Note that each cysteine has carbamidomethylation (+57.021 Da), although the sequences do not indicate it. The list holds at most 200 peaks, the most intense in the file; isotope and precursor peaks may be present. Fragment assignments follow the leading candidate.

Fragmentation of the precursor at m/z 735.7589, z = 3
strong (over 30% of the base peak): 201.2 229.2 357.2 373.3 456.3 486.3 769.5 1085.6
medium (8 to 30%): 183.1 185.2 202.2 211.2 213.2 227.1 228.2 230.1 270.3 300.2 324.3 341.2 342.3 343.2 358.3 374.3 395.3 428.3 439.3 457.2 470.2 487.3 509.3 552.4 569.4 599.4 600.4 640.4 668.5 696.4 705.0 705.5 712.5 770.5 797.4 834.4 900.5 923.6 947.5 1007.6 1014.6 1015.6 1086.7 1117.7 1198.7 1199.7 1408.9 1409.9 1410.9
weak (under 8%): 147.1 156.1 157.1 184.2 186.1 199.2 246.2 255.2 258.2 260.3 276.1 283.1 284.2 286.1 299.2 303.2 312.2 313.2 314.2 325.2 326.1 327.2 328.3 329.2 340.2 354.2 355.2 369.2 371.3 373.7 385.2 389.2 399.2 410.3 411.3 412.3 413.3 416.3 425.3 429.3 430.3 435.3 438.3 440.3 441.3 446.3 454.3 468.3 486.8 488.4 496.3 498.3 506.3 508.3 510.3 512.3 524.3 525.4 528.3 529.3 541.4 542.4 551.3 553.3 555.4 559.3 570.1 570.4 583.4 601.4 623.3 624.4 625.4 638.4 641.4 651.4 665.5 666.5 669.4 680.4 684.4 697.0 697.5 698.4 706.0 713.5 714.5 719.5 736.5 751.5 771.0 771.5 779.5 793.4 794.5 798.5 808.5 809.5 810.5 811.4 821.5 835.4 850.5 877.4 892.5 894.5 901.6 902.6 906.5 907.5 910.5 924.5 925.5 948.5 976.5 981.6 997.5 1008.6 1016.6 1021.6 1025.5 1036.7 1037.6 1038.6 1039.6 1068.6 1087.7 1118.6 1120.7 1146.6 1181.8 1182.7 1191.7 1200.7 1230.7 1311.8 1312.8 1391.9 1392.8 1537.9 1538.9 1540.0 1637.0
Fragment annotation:
ion	m/z
y1 +K	147.1
y2 +E	276.1
y3 +P	373.3
y4 +L	486.3
y5 +I	599.4
y6 +L	712.5
y7 +G	769.5
y8 +M	900.5
y9 +N	1014.6
y10 +A	1085.6
y11 +L	1198.7
y12 +I	1311.8
y13 +P	1408.9
y13(2+)	705.0
y14 +E	1537.9
y15 +V	1637.0
b2 +DI	229.2
b3 +A	300.2
b4 +G	357.2
b5 +V	456.3
b6 +I	569.4
b7 +V	668.5
b8 +E	797.4
b9 +P	894.5
b10 +I	1007.6
b11 +L	1120.7
b12 +A	1191.7
y2-18	258.2
y3-18	355.2
y4-18	468.3
y7-18	751.5
b2-18	211.2
b5-18	438.3
b8-18	779.5
a2	201.2
a5	428.3
a7	640.4
b4 M+1	358.3
b5 M+1	457.2
b7 M+1	669.4
y7 M+1	770.5
b8 M+1	798.5
y8 M+1	901.6
y9 M+1	1015.6
y10 M+1	1086.7
y11 M+1	1199.7
y13 M+1	1409.9
y14 M+1	1538.9
ID: DIAGVIVEPILANMGLILPEK
Posterior probability: 0.99
Modifications: none
Share of listed intensity explained: 52%
Cleavages seen: 19 of 20
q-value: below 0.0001
From protein: Glutamate-1-semialdehyde 2,1-aminomutase (hemL, A9A1A0)
Location: 192-212
Taxon: Nitrosopumilus maritimus
Measured neutral mass: 2204.255 Da
Order not fixed by the main ion series: D1-I2

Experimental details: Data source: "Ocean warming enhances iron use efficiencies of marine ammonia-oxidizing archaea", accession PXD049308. The biological material was derived from Nitrosopumilus maritimus SCM1. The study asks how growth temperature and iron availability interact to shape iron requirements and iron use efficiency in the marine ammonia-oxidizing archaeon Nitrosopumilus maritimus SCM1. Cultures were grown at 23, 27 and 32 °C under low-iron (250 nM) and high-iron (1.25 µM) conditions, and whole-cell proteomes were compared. Conditions of this sample: strain: SCM1; material: whole cells; medium: trace metal clean medium with 1 mM ammonia. The protein sample was treated with trypsin for digestion. Recorded on Orbitrap Fusion. Fragment masses are of low resolution, good to about 0.5 m/z.